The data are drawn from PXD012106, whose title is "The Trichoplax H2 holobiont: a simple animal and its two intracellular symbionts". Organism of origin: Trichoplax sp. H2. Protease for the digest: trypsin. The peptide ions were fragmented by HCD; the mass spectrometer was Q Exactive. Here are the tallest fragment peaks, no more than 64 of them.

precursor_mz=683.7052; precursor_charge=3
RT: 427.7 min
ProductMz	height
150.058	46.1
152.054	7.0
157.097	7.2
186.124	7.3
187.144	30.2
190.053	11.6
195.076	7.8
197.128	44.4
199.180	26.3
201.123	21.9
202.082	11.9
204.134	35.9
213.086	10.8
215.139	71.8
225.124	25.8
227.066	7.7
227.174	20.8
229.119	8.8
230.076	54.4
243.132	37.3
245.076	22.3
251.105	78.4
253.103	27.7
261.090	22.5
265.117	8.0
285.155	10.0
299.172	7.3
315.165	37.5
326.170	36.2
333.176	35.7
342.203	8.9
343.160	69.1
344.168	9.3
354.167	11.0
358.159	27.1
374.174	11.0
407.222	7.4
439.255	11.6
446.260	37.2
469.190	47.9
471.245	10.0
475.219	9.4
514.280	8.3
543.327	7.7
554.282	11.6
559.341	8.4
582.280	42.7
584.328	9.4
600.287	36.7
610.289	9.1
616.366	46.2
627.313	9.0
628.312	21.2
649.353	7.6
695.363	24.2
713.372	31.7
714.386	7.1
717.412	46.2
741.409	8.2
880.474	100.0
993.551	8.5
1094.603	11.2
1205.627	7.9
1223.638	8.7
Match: ELEDLIIETIYTGIIEGK
How sure: near certain
PTMs: none; Calculated mass: 2048.0929 Da; Explained intensity: 58%; Bond coverage: 13 of 17; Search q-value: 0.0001; Protein match: PCI domain-containing protein (TRIADDRAFT_57554, B3RZR9); Position in protein: 131-148
Annotation: 186.124 -> y2-H2O, 199.180 -> int(LI-CO), 201.123 -> int(DL-CO), 204.134 -> y2, 215.139 -> a2, 225.124 -> b2-H2O, 227.066 -> int(ED-H2O), 227.174 -> int(LI), 229.119 -> int(DL), 243.132 -> b2, 245.076 -> int(ED), 265.117 -> int(YT), 315.165 -> y3-H2O, 333.176 -> y3, 342.203 -> int(DLI), 354.167 -> b3-H2O, 358.159 -> int(LED), 446.260 -> y4, 469.190 -> b4-H2O, 471.245 -> int(LEDL), 559.341 -> y5, 582.280 -> b5-H2O, 600.287 -> b5, 616.366 -> y6, 695.363 -> b6-H2O, 713.372 -> b6, 717.412 -> y7, 880.474 -> y8, 993.551 -> y9, 1094.603 -> y10, 1205.627 -> y11-H2O, 1223.638 -> y11